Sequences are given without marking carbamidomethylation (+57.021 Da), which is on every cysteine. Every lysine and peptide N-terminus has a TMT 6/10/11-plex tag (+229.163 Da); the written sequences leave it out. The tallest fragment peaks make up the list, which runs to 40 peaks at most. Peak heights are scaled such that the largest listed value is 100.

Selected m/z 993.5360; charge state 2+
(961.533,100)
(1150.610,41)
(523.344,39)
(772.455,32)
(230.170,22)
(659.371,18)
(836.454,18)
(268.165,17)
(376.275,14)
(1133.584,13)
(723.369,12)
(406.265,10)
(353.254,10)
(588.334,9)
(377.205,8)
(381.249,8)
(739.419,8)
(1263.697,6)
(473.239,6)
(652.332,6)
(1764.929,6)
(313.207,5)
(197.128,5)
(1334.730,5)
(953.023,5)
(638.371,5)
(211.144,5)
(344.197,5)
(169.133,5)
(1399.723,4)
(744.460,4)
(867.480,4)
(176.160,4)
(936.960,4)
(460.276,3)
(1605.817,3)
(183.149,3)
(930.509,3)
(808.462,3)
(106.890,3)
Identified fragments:
y1 +K: 376.275
y2 +F: 523.344
y3 +D: 638.371
y4 +T: 739.419
y5 +Q: 867.480
y7 +PW: 1150.610
y8 +L: 1263.697
y9 +A: 1334.730
b1 +M[Oxidation]: 377.205
b3 +FQ: 652.332
b4 +A: 723.369
b5 +L: 836.454
y7-17: 1133.584
b2-64: 460.276
b3-64: 588.334
b4-64: 659.371
b5-64: 772.455
b10-64: 1399.723
a5: 808.462
precursor-64(2+): 961.533
whole tag: 230.170
Peptide matches:
1. M[Oxidation]FQALPWQTDFK [0.99]
Molecular formula: C88[13C]8H142N18[15N]2O23S
Mass error: +4.4 ppm
Share of listed intensity explained: 77%
Cleavages seen: 9 of 11
From protein: Probable membrane transporter protein (DQK91_17830, A0A6P1ZBQ2)
Location: 163-174
Organism: Oceanidesulfovibrio marinus
Order not fixed by the main ion series: F2-Q3, P6-W7

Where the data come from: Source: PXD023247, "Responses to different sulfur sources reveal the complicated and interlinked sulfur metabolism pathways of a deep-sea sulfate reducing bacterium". organism=Oceanidesulfovibrio marinus. Experimental condition: run type: fraction series; strain: CS1; material: cells. Proteolysis was carried out with trypsin. Spectra were acquired by HCD fragmentation; the instrument was Q Exactive Plus.